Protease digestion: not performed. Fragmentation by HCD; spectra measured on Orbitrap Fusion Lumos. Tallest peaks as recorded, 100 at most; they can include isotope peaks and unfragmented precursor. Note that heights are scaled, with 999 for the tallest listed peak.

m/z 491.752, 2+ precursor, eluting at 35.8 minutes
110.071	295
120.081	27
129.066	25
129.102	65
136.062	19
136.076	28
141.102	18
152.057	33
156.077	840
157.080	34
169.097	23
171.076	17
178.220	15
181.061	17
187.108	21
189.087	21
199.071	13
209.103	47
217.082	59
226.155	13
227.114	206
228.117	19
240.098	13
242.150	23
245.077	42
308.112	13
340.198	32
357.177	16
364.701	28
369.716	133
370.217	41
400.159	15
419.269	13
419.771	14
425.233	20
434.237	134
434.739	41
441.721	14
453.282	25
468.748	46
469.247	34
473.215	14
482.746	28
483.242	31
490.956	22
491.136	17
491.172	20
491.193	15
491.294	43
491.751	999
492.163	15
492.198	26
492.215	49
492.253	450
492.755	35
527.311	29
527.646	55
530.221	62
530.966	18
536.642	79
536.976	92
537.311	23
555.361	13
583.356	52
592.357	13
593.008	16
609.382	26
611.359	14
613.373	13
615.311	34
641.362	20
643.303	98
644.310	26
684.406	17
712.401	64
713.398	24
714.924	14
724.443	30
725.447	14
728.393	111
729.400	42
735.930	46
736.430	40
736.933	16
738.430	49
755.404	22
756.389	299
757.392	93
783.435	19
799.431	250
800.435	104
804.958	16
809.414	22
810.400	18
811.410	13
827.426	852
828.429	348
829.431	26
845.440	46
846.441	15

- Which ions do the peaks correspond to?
  156.077 y1 +H, 227.114 y2 +A, 340.198 y3 +L, 453.282 y4 +L, 609.382 y5 +R, 738.430 y6 +E, 369.716 y6++, 434.237 y7++ +E, 245.077 b2 +DE, 530.221 b4 +ER, 643.303 b5 +L, 756.389 b6 +L, 827.426 b7 +A, 209.103 y2-H2O, 592.357 y5-NH3, 425.233 y7-H2O++, 809.414 b7-H2O, 810.400 b7-NH3, 217.082 a2, 615.311 a5, 728.393 a6, 799.431 a7, 482.746 p-H2O++, 483.242 p-NH3++, 491.751 p++, 110.071 imm H, 157.080 y1 isotope, 228.117 y2 isotope, 370.217 y6++ isotope, 434.739 y7++ isotope, 644.310 b5 isotope, 729.400 a6 isotope, 757.392 b6 isotope, 800.435 a7 isotope, 811.410 b7-NH3 isotope, 828.429 b7 isotope, 829.431 b7 2nd isotope

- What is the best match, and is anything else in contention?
  DEERLLAH
Confidence in the match: secure, 99%

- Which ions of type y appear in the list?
  y1, y2, y3, y4, y5, y6 and y7.